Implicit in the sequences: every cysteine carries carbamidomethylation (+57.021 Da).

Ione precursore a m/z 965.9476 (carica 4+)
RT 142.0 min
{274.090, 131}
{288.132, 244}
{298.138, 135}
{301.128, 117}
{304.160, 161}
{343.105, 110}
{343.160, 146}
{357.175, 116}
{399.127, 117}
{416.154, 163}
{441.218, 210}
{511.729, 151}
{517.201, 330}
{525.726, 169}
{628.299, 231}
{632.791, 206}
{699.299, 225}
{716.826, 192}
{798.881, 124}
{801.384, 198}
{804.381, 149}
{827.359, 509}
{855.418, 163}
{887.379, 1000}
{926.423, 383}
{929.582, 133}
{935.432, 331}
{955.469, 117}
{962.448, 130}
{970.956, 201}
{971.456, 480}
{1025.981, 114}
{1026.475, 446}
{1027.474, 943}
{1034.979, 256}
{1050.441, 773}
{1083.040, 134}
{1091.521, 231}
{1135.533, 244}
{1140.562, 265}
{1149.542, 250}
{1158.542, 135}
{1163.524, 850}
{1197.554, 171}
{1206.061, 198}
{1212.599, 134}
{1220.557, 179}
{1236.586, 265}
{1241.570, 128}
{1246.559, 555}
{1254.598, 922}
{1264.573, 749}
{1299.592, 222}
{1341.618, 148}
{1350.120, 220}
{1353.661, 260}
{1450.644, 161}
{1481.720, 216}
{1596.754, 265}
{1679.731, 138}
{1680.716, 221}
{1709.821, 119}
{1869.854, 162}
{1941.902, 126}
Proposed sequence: AAAREEGSDYLTWNDIQACIDQVNLTVQEEHER
Reliability: firm, 99%
Close rivals: none found
Modified residues: only the fixed ones; Formula: C162H250N48O60S; Share of listed intensity explained: 80%; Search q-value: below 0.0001; Protein match: IQ motif containing GTPase activating protein 1 (IQGAP1, A0A671W2W0); Location: 599-631; Protein's organism: Sparus aurata
What each peak is: 304.160: y2 +ER | 441.218: y3 +H | 699.299: y5 +EE | 827.359: y6 +Q | 926.423: y7 +V | 1027.474: y8 +T | 343.160: y8+++ | 1140.562: y9 +L | 1254.598: y10 +N | 1353.661: y11 +V | 1481.720: y12 +Q | 1596.754: y13 +D | 798.881: y13++ | 1709.821: y14 +I | 855.418: y14++ | 1869.854: y15 +C | 935.432: y15++ | 970.956: y16++ +A | 1034.979: y17++ +Q | 1091.521: y18++ +I | 1206.061: y20++ +ND | 804.381: y20+++ | 628.299: b6 | 887.379: b9 +GSD | 1050.441: b10 +Y | 525.726: b10++ | 1163.524: b11 +L | 1264.573: b12 +T | 632.791: b12++ | 1450.644: b13 +W | 1679.731: b15 +ND | 1236.586: y10-H2O | 962.448: y16-NH3++ | 1025.981: y17-H2O++ | 1026.475: y17-NH3++ | 1197.554: y20-NH3++ | 1246.559: b12-H2O | 716.826: b13-H2O++ | 1135.533: a11 | 288.132: int TW | 301.128: int WN | 357.175: int DIQ | 416.154: int WND | 517.201: int TWND

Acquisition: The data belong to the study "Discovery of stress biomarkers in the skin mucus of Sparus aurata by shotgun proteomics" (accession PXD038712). Sample source (organism): Sparus aurata. The sample: material: skin mucus; treatment: hypoxia. enzyme=trypsin. The instrument used was Q Exactive.